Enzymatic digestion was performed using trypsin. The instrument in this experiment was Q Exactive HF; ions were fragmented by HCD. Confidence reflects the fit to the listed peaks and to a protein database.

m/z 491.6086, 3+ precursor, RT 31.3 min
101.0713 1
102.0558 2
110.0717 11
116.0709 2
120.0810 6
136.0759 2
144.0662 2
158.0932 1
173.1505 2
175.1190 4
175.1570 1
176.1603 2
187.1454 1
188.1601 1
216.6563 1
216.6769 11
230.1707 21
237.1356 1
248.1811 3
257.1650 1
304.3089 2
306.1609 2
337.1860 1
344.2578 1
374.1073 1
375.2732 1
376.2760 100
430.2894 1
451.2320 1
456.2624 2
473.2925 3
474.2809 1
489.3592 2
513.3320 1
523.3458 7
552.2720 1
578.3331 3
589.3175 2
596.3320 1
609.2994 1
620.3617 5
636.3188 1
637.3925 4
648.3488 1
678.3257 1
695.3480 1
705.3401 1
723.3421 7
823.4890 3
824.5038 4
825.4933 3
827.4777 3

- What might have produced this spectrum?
  (+42.01)-TAVHTGNINFK(+229.16) (very strong)

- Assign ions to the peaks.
  110.07 → immonium H
116.07 → a1+
120.08 → immonium F
144.07 → b1+
230.17 → tag ion
237.14 → internal-VH
376.28 → y1+
451.23 → b4+
523.35 → y2+
552.27 → b5+
609.30 → b6+
620.36 → y3-NH3+
637.39 → y3+
695.35 → a7+
705.34 → b7-H2O+
723.34 → b7+

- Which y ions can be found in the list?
  y1, y2 and y3.

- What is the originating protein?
  Catenin alpha-1 (Ctnna1, Q5U302), residues 16 to 26 (not unique: other genes encoding it, 1).

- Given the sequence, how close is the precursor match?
  Calculated m/z: 491.6068; error: +3.6 ppm.

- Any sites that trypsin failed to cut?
  The peptide contains none.